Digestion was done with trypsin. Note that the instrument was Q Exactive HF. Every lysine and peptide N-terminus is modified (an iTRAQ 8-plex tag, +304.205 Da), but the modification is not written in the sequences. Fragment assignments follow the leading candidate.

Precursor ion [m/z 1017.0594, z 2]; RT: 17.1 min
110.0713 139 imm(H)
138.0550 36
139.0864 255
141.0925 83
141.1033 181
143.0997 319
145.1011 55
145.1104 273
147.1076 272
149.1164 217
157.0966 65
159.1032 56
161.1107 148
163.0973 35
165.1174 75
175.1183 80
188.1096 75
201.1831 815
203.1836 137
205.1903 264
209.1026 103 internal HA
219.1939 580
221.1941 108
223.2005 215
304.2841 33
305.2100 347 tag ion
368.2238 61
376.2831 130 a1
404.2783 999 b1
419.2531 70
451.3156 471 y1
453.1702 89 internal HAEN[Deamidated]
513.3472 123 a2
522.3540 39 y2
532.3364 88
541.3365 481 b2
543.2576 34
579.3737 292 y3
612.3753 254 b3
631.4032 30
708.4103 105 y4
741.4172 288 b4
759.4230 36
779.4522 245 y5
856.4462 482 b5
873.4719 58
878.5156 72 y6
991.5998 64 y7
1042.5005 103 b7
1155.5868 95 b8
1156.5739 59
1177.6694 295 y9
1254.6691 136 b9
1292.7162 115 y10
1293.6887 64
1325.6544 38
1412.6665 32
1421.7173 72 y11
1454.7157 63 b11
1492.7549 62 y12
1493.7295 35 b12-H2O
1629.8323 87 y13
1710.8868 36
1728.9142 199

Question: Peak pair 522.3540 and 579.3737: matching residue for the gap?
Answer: The spacing comes out at 57.0197. That corresponds to glycine (G), residue mass 57.0215.

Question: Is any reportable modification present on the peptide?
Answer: Yes, it is modified: deamidation on N5.

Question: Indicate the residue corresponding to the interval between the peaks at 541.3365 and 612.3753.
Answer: Taking the difference yields 71.0388, in agreement with alanine (A), residue mass 71.0371.

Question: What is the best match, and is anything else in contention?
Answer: VHAEN[Deamidated]GELVAEGAK
Conf.: high

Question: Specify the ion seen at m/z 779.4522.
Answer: Peak m/z 779.4522 -> y5: the last 5 residues (AEGAK), charge 1+.

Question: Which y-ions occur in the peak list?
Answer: y1, y2, y3, y4, y5, y6, y7, y9, y10, y11, y12 and y13.